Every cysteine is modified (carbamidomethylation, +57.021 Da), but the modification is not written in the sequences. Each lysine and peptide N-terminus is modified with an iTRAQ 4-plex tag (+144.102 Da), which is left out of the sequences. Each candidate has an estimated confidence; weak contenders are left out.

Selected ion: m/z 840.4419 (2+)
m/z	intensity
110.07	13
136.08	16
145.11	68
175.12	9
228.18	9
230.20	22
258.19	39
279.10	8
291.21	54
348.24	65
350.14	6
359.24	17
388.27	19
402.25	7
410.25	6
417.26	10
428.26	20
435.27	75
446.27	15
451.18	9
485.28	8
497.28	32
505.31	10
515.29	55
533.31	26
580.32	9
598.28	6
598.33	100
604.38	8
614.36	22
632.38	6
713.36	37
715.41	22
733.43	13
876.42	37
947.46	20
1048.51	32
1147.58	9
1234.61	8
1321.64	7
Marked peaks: 598.33 (y4), 435.27 (y3), 145.11 (tag ion), 348.24 (y2), 515.29 (b4-H2O), 291.21 (y1), 258.19 (b1), 713.36 (y5), 876.42 (y6), 1048.51 (y8), 533.31 (b4), 715.41 (b6-H2O), 614.36 (b5-H2O), 230.20 (a1), 428.26 (b3-H2O), 947.46 (y7), 359.24 (b2), 136.08 (Imm-Y), 446.27 (b3), 733.43 (b6), 505.31 (a4), 417.26 (y3-H2O), 451.18 (internal TAYD), 1147.58 (y9), 580.32 (y4-H2O), 279.10 (internal YD), 604.38 (a5), 1234.61 (y10), 1321.64 (y11), 632.38 (b5), 350.14 (internal AYD)
Assignment: LTSSVTAYDYSGK (confidence 0.99)
Mods: only the fixed ones
Calculated monoisotopic mass: 1678.8658 Da
Share of listed intensity explained: 89%
Bond coverage: 12 of 12
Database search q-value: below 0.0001

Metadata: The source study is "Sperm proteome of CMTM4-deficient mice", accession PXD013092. Sample source (organism): Mus musculus. Experimental condition: material: sperm; itraq mix: Cmtm4 knockout and wild type. Cleavage enzyme: trypsin. These spectra were measured on Q Exactive.